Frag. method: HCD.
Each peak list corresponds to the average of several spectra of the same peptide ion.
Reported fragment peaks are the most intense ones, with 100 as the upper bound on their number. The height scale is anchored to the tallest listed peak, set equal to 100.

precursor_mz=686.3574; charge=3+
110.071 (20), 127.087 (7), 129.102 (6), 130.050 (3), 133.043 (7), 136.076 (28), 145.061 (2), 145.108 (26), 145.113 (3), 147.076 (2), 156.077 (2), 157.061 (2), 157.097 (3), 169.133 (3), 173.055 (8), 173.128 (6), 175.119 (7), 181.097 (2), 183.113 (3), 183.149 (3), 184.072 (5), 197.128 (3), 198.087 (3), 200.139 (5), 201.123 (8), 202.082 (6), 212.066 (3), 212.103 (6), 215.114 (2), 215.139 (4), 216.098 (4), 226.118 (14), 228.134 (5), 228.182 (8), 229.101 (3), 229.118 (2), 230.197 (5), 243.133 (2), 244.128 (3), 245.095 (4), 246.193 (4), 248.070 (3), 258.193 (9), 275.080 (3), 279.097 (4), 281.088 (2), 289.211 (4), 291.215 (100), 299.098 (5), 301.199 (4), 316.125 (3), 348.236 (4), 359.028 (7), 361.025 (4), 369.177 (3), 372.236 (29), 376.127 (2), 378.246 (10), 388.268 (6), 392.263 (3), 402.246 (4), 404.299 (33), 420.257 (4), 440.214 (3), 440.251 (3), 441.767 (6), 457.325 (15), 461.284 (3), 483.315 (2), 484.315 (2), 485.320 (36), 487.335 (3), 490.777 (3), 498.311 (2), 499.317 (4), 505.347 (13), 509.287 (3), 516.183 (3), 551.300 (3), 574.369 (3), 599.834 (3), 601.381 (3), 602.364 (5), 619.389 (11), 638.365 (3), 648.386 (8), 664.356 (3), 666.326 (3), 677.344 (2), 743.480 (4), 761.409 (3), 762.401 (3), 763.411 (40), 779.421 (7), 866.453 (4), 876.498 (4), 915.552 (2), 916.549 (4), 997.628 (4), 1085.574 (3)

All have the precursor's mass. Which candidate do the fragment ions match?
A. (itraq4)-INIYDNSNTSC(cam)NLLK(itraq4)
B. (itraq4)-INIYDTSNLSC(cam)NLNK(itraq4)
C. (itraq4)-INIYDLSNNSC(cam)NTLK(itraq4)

C

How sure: secure
Fragment assignments: immonium C(cam) at 133.043, immonium Y at 136.076, intact tag at 145.108, internal LS-CO at 173.128, internal LS-H2O at 183.113, internal SN-H2O at 184.072, internal TL-H2O at 197.128, internal NT-H2O at 198.087, internal NI-CO at 200.139, internal LS at 201.123, internal SN at 202.082, internal TL at 215.139, internal NT at 216.098, internal NI at 228.134, internal DL at 229.118, a1+ at 230.197, internal SC(cam) at 248.070, b1+ at 258.193, internal C(cam)N at 275.080, internal YD at 279.097, y1+ at 291.215, internal SNN at 316.125, b2+ at 372.236, internal C(cam)NT at 376.127, y2+ at 404.299, a3+ at 457.325, b3+ at 485.320, y3-H2O+ at 487.335, y3+ at 505.347, y4-H2O+ at 601.381, y4-NH3+ at 602.364, y4+ at 619.389, b4+ at 648.386, y5-H2O+ at 761.409, b5+ at 763.411, y5+ at 779.421, y6+ at 866.453, b6+ at 876.498